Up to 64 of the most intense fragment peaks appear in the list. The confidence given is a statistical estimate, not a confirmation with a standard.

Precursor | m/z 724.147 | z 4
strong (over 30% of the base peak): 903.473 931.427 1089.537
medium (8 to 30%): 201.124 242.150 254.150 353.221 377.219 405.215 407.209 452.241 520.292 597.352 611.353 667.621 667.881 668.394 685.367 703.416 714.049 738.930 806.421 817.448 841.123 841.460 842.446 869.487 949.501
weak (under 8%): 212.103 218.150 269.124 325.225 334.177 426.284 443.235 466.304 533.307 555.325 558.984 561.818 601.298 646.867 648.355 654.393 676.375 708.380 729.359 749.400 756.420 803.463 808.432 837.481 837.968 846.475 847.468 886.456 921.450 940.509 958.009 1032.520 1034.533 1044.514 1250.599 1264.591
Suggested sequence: GRLVEKGEPVGVIAAQSIGEPGTQLTMR
Reliability: 0.99
Calculated mass: 2892.5491 Da
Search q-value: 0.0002
Source protein: DNA-directed RNA polymerase subunit beta' (rpoC, A0A0K2G9J9)
Protein's organism: Nitrospira moscoviensis
Precursor neutral mass: 2892.559 Da
Labelled peaks:
- 201.124: internal SI
- 242.150: internal QL
- 254.150: internal PVG
- 353.221: internal PVGV
- 407.209: y3
- 426.284: b4
- 443.235: y8-H2O++
- 452.241: y8++
- 466.304: internal PVGVI
- 520.292: y4
- 533.307: b10++
- 555.325: b5
- 561.818: b11++
- 611.353: b12++
- 648.355: y5
- 703.416: b14++
- 738.930: b15++
- 749.400: y6
- 806.421: y7
- 837.481: b17-H2O++
- 837.968: b17-NH3++
- 846.475: b17++
- 869.487: b8
- 903.473: y8
- 1032.520: y9
- 1089.537: y10

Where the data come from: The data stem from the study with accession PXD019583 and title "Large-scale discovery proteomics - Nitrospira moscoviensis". Taxonomy: Nitrospira moscoviensis. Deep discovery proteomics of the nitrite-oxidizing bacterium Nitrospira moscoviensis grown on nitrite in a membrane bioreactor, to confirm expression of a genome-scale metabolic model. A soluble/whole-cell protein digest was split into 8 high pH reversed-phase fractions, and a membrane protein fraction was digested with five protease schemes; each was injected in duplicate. Sample conditions: strain: M-1; genome: NZ_CP011801.1; material: cells; medium: NOB mineral salts medium with nitrite; setting: membrane bioreactor, steady state; extract: membrane protein fraction (DDM solubilised). Digestion protease: trypsin. Run on Q Exactive.